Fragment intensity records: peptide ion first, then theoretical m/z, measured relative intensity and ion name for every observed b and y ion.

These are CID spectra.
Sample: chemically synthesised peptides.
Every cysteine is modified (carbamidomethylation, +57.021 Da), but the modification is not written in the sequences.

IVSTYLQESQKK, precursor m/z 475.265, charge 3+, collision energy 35
147.113 1 y1
202.137 1 y3^2
213.160 7 b2
245.653 1 y4^2
275.208 1 y2
300.192 1 b3
310.174 1 y5^2
374.203 1 y6^2
401.239 1 b4
490.298 1 y4
512.277 1 y8^2
562.801 2 y9^2
564.303 1 b5
606.317 100 y10^2
619.341 1 y5
639.340 1 b11^2
655.851 11 y11^2
677.387 1 b6
747.400 1 y6
805.445 1 b7
860.484 1 y7
1023.547 1 y8
1149.579 1 b10

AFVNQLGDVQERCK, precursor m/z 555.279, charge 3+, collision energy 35
219.113 16 b2
232.126 1 y3^2
307.143 1 y2
318.181 5 b3
360.677 1 y5^2
410.211 5 y6^2
432.224 1 b4
463.245 1 y3
467.724 2 y7^2
496.235 17 y8^2
552.777 1 y9^2
560.283 1 b5
592.287 1 y4
616.806 6 y10^2
673.828 47 y11^2
679.347 1 b12^2
720.346 1 y5
723.362 100 y12^2
730.388 1 b7
759.362 1 b13^2
796.896 4 y13^2
819.414 1 y6
845.415 1 b8
934.441 1 y7
944.484 1 b9
991.463 1 y8
1072.542 1 b10
1104.547 1 y9
1201.585 1 b11

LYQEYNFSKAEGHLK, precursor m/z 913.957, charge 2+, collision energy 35
260.197 3 y2
277.155 4 b2
397.256 9 y3
405.213 18 b3
435.246 1 y8^2
454.277 51 y4
534.256 20 b4
583.320 27 y5
587.282 1 b9^2
647.333 18 y11^2
654.357 73 y6
687.322 4 b11^2
697.319 23 b5
711.854 12 y12^2
715.833 3 b12^2
775.884 100 y13^2
782.452 42 y7
784.362 83 b13^2
811.362 14 b6
840.904 69 b14^2
857.415 42 y14^2
869.484 86 y8
958.430 22 b7
1016.552 63 y9
1045.463 11 b8
1130.595 85 y10
1173.557 8 b9
1244.595 20 b10
1293.659 74 y11
1373.637 56 b11
1422.701 42 y12
1430.659 14 b12
1550.760 11 y13
1567.718 22 b13
1680.802 5 b14

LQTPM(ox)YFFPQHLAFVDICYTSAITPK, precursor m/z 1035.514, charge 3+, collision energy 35
343.198 3 b3
345.213 8 y3
359.211 1 y7^2
440.250 1 b4
458.297 2 y4
520.758 1 y9^2
529.334 3 y5
577.300 1 y10^2
587.286 1 b5
616.366 5 y6
634.813 1 y11^2
684.347 2 y12^2
703.832 1 b11^2
717.414 8 y7
750.349 1 b6
757.882 1 y13^2
760.374 2 b12^2
793.400 3 y14^2
795.892 6 b13^2
849.942 2 y15^2
869.427 4 b14^2
880.477 16 y8
897.417 4 b7
918.961 15 b15^2
976.474 14 b16^2
982.501 1 y17^2
1040.508 11 y9
1044.486 2 b8
1104.562 24 y19^2
1113.031 3 b18^2
1141.539 1 b9
1153.592 18 y10
1178.096 8 y20^2
1194.563 3 b19^2
1245.087 3 b20^2
1259.627 12 y21^2
1268.619 31 y11
1269.597 12 b10
1324.122 1 b22^2
1333.145 3 y22^2
1367.688 18 y12
1381.672 100 y23^2
1406.656 1 b11
1431.188 19 b24^2
1432.195 54 y24^2
1479.714 1 b25^2
1514.756 16 y13
1519.740 1 b12
1585.793 11 y14
1590.777 1 b13
1698.877 2 y15
1737.846 1 b14
1835.936 1 y16
1836.914 1 b15
1951.941 1 b16

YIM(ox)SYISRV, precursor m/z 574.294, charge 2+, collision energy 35
237.655 1 y4^2
274.187 7 y2
277.155 13 b2
319.187 1 y5^2
361.219 19 y3
424.190 19 b3
436.221 27 y7^2
474.303 46 y4
492.763 15 y8^2
511.222 8 b4
515.755 100 b8^2
637.367 14 y5
674.285 11 b5
724.399 39 y6
787.370 7 b6
871.434 60 y7
874.401 3 b7
984.518 1 y8
1030.503 2 b8

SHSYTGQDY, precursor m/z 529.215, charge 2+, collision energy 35
182.081 27 y1
225.098 3 b2
238.100 1 b4^2
297.108 67 y2
312.130 2 b3
317.135 1 b6^2
381.164 4 b7^2
425.167 8 y3
438.678 57 b8^2
475.194 13 b4
482.188 17 y4
485.699 1 y8^2
576.241 25 b5
583.236 12 y5
633.263 8 b6
746.299 1 y6
761.321 100 b7
833.331 2 y7
876.348 71 b8